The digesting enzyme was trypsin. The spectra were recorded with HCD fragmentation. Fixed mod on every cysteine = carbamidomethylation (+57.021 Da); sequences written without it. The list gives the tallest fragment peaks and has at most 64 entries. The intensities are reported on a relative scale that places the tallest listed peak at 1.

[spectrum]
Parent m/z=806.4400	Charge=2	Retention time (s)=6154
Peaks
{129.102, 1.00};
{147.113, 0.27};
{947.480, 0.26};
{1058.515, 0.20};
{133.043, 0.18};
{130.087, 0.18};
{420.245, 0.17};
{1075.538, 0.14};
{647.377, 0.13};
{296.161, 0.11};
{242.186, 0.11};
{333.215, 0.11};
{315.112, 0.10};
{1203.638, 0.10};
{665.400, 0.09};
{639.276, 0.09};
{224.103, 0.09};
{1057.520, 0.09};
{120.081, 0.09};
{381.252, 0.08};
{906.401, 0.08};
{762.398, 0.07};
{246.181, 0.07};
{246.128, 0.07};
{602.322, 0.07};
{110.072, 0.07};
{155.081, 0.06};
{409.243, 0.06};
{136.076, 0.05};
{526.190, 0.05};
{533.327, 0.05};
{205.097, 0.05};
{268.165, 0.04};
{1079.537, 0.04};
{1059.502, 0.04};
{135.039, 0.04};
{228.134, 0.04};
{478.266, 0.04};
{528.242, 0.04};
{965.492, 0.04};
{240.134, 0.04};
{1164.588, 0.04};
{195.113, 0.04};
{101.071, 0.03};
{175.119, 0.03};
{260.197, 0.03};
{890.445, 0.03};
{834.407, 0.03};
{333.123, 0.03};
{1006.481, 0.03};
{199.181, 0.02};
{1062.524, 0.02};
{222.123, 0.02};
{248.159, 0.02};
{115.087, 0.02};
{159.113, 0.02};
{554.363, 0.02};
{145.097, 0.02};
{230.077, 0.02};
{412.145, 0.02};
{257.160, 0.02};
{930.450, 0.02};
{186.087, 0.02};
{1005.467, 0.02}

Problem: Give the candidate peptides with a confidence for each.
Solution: (-17.03)-QALLKQGQDNLSSVK
Confidence: firm, 99%

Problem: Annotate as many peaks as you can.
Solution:
imm Q 101.071
y1-H2O 129.102
y1-NH3 130.087
y1 147.113
a2 155.081
int. QG 186.087
int. NL 228.134
int. DN 230.077
int. LK 242.186
y2 246.181
int. KQ 257.160
a3 268.165
b3 296.161
y3 333.215
a4 381.252
b4 409.243
y4 420.245
y5 533.327
y11++ 602.322
y6 647.377
b6 665.400
y7 762.398
y8 890.445
y9-NH3 930.450
y9 947.480
b9 965.492
y10-H2O 1057.520
y10-NH3 1058.515
b10-NH3 1062.524
y10 1075.538
b10 1079.537
y11 1203.638

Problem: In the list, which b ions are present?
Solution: b3, b4, b6, b9 and b10.

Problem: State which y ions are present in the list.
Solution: y1, y2, y3, y4, y5, y6, y7, y8, y9, y10 and y11.

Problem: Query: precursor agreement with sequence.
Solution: The error is +1.7 ppm, given a calculated m/z of 806.4387.

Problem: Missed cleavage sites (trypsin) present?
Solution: 1: after K5.